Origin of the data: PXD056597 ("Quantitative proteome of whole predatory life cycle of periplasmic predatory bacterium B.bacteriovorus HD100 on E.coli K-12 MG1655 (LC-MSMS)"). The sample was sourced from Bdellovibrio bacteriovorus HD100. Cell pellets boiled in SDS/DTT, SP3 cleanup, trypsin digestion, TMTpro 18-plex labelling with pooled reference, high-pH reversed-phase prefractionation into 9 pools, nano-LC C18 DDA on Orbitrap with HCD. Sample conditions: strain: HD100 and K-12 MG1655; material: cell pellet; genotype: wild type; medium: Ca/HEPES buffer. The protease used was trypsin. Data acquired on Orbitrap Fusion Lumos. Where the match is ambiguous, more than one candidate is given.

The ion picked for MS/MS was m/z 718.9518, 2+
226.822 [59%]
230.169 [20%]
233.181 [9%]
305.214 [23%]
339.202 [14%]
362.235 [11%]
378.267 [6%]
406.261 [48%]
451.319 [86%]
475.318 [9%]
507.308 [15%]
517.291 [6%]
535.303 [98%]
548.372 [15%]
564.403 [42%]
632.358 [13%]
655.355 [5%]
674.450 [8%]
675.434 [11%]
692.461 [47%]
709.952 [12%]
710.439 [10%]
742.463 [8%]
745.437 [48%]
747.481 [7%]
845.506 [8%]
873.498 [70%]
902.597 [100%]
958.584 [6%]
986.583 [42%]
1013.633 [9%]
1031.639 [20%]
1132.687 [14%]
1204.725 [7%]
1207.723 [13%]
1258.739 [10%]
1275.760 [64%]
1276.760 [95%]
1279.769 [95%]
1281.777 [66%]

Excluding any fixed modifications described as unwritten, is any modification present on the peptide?
Yes, the peptide is modified: a TMTpro tag on the N-terminus and a TMTpro tag on K7.

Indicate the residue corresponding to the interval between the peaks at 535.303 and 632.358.
A gap of 97.055 fits proline (P), residue mass 97.053.

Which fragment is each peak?
451.319: y1
564.403: y2
692.461: y3
902.597: y5
1031.639: y6
406.261: b1
535.303: b2
632.358: b3
745.437: b4
873.498: b5
986.583: b6
674.450: y3-H2O
675.434: y3-NH3
1013.633: y6-H2O
517.291: b2-H2O
378.267: a1
507.308: a2
845.506: a5
958.584: a6
709.952: precursor-H2O 2+
710.439: precursor-NH3 2+
339.202: PIQ internal
305.214: tag ion

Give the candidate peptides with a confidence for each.
[+304.2071]-TEPIQIK[+304.2071] [very high, 99%]

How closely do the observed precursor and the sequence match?
By calculation the m/z is 718.9521, which means an error of -0.4 ppm.

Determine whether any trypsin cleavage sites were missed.
There are none.